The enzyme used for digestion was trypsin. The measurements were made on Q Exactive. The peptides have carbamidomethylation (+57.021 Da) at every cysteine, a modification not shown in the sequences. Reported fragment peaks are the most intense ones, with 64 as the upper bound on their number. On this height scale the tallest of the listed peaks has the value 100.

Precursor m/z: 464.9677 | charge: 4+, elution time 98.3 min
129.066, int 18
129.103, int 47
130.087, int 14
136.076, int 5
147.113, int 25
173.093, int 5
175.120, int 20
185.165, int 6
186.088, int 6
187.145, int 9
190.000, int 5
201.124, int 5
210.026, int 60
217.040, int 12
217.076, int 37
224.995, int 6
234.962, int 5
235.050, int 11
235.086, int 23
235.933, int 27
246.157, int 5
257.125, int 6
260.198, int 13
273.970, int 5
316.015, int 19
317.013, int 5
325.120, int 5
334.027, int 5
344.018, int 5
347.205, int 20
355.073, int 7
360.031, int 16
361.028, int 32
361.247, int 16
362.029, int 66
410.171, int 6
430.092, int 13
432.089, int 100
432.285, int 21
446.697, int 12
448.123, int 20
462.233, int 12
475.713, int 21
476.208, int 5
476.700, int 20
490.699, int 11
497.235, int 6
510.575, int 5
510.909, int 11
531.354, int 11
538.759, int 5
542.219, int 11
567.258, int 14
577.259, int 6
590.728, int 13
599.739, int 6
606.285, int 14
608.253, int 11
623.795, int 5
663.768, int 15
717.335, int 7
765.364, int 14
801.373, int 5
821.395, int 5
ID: no peptide assigned